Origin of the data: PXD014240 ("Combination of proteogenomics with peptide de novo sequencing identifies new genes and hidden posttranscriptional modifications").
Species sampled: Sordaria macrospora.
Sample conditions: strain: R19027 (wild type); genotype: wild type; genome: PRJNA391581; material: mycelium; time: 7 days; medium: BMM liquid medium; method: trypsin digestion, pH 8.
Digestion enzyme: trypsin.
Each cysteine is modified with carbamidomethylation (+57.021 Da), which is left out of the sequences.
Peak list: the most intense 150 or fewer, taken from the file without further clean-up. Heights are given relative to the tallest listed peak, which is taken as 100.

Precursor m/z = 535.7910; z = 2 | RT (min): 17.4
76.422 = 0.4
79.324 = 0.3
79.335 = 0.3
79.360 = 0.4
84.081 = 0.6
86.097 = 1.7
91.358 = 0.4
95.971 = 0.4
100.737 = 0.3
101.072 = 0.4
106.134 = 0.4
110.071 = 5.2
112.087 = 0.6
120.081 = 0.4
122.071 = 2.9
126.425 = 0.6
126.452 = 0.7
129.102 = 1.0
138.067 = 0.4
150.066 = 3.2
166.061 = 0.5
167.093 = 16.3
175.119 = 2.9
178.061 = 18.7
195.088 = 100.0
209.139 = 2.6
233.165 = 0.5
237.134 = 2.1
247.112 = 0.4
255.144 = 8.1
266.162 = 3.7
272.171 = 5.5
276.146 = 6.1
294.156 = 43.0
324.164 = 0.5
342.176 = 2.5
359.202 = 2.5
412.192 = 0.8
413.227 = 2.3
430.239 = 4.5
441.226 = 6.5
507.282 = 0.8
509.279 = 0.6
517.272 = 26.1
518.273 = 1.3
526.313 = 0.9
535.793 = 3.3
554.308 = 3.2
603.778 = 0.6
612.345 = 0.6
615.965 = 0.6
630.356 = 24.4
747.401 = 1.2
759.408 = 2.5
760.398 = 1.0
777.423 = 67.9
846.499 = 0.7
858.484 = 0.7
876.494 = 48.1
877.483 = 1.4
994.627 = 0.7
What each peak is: y1 +R 175.119, y2 +P 272.171, y3 +S 359.202, y4 +A 430.239, y5 +S 517.272, y6 +L 630.356, y7 +F 777.423, y8 +V 876.494, y9++ +H 507.282, b2 +GH 195.088, b3 +V 294.156, b4 +F 441.226, b5 +L 554.308, y2-NH3 255.144, y3-NH3 342.176, y6-H2O 612.345, y7-H2O 759.408, y7-NH3 760.398, y8-H2O 858.484, b3-H2O 276.146, a2 167.093, a3 266.162, a4 413.227, a5 526.313, p++ 535.793, int HV-CO 209.139, int HV 237.134, imm(L/I) 86.097, imm(H) 110.071, imm(R-NH3) 112.087, imm(F) 120.081, y5 iso1 518.273
Assignment: GHVFLSASPR
Chance of being right: 0.99
Next best: none found
Modified residues: none
Chemical formula: C48H75N15O13
Calculated monoisotopic mass: 1069.5669 Da
Matched intensity: 91%
Cleavages seen: 9 of 9
Protein match: NAD(+) diphosphatase (SMACR_06704, A0A8S8ZWD5)
Position in protein: 208-217
Organism: Sordaria macrospora